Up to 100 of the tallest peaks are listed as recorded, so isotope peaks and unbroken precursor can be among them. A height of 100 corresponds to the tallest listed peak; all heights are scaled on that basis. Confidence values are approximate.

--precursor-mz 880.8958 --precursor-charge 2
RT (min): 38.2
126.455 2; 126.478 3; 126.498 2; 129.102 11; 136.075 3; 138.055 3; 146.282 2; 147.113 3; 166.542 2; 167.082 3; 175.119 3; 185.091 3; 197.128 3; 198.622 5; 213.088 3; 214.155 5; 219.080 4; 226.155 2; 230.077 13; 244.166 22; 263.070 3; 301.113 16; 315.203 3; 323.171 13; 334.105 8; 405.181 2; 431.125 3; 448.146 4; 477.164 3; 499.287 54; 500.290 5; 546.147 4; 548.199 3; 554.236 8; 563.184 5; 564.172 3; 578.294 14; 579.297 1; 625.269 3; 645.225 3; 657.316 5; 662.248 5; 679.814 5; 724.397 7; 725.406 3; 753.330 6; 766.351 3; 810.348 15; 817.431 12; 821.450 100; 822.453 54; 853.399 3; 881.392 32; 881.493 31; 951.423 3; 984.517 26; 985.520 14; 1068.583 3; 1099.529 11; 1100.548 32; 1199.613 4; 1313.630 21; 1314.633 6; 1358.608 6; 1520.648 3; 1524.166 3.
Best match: DNAM[+15.9949]DVDYPPQPSAPK
Posterior probability: 99%
Modified residues: oxidation on M4
Formula: C75H113N19O28S
Mass error: +2.7 ppm
Source protein: Transcription factor RfeG (SMACR_05387, A0A8S8ZQR4)
Protein positions: 134-149
Taxon: Sordaria macrospora
Order not shown by the fragments: D1-N2, P10-Q11, P12-S13
Annotated peaks: y1 (147.113), y2 (244.166), y3 (315.203), y5 (499.287), y7 (724.397), y8 (821.450), y9 (984.517), y10 (1099.529), y12 (1313.630), y12++ (657.316), y14++ (766.351), b2 (230.077), b3 (301.113), b4 (448.146), b5 (563.184), b6 (662.248), y1-H2O (129.102), y2-H2O (226.155), b4-NH3 (431.125), b5-NH3 (546.147), b6-NH3 (645.225), internal PS-H2O (167.082), internal PS (185.091), internal AM[+15.9949] (219.080), internal M[+15.9949]D (263.070), internal PPQ (323.171), internal AM[+15.9949]D (334.105), internal M[+15.9949]DVD (477.164), internal PPQPSA (578.294), Imm-Y (136.075), y5 isotope (500.290), internal PPQPSA isotope (579.297), y7 isotope (725.406), y8 isotope (822.453), y9 isotope (985.520), y12 isotope (1314.633)

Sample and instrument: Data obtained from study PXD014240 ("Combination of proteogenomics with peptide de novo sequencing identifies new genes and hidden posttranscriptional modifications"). The sample was prepared from Sordaria macrospora. Sample details: strain: R19027 (wild type); genotype: wild type; genome: PRJNA391581; material: mycelium; time: 7 days; medium: BMM liquid medium; method: trypsin digestion, pH 8. The protein sample was treated with trypsin for digestion.